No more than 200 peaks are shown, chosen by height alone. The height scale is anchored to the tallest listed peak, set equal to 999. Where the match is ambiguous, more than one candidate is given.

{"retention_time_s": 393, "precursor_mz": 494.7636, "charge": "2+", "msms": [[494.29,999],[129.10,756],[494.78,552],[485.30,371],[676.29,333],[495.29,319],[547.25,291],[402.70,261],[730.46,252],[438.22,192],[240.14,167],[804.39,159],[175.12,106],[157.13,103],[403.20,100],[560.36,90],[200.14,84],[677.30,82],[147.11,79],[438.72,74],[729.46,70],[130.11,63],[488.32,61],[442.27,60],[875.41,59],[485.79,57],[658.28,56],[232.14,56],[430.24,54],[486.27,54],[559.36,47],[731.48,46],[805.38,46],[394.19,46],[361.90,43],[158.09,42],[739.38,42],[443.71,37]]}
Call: LAKEGEEGR
How sure: strong
Modified residues: none; Formula: C40H69N13O16; Precursor error: +14.3 ppm; Share of listed intensity explained: 32%; Protein match: Protein translocase subunit SecY (secY, A0A1M6G9N7); Location: 98-106; Neutral mass: 987.513 Da; Order not shown by the fragments: G5-E7
Assigned peaks:
175.12	y1 +R
232.14	y2 +G
547.25	y5 +GEE
676.29	y6 +E
804.39	y7 +K
402.70	y7(2+)
875.41	y8 +A
438.22	y8(2+)
442.27	b4
158.09	y1-17
658.28	y6-18
394.19	y7-17(2+)
157.13	a2
200.14	int(AK)
403.20	y7(2+) iso1
438.72	y8(2+) iso1

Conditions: The sample was prepared from Desulfofundulus sp. TPOSR. Sample details: strain: TPOSR (DSM 110707); genome: GCF_011393055.1; material: cells; treatment: lactate (20 mM) as electron donor; time: mid-exponential phase. Proteolytic enzyme: trypsin. How were the spectra acquired? On Orbitrap Exploris 480, using HCD.